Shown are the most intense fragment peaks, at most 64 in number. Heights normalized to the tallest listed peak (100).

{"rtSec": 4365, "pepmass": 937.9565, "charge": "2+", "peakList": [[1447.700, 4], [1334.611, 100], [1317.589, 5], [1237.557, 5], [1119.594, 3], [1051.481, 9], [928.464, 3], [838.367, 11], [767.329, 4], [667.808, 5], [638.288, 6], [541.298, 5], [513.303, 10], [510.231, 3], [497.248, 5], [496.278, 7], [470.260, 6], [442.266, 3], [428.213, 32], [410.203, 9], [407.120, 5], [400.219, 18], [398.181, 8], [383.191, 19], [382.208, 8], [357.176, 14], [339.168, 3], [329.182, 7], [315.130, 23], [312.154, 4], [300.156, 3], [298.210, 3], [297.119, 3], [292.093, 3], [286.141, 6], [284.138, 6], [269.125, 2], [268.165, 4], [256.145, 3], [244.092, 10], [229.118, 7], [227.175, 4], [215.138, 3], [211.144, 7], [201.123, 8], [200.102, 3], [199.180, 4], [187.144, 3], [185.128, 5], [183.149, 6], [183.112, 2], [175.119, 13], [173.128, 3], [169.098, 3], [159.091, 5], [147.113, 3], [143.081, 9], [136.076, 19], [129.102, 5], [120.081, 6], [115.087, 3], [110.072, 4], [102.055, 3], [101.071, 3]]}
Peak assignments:
- 175.119: y1 +R
- 510.231: y4 +YGD
- 638.288: y5 +Q
- 767.329: y6 +E
- 838.367: y7 +A
- 1051.481: y9 +NV
- 1237.557: y10 +W
- 1334.611: y11 +P
- 667.808: y11++
- 1447.700: y12 +I
- 143.081: b2 +AA
- 200.102: b3 +G
- 315.130: b4 +D
- 428.213: b5 +L
- 541.298: b6 +I
- 1317.589: y11-NH3
- 297.119: b4-H2O
- 410.203: b5-H2O
- 115.087: a2
- 400.219: a5
- 513.303: a6
- 183.149: IP-CO internal
- 199.180: LI-CO internal
- 201.123: DL-CO internal
- 211.144: IP internal
- 227.175: LI internal
- 229.118: DL internal
- 244.092: AGD internal
- 256.145: PW-CO internal
- 284.138: PW internal
- 286.141: GDL internal
- 300.156: VAE internal
- 357.176: AGDL internal
- 398.181: PWN internal
- 497.248: PWNV internal
- 101.071: immonium Q
- 102.055: immonium E
- 136.076: immonium Y
- 159.091: immonium W
Proposed peptides:
* AAGDLIPWNVAEQYGDR, probability 99%
Precursor error: +1.4 ppm; Backbone bonds with an ion: 12 of 16; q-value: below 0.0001; From protein: RNA cytidine acetyltransferase (l(1)G0020, Q9W3C1); Taxon: Drosophila melanogaster; Observed mass: 1873.898 Da; Residues whose order the peaks leave open: N9-V10, Y14-D16

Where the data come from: The sample under study is from Drosophila melanogaster. Cleavage enzyme: trypsin. Acquisition: HCD on Q Exactive.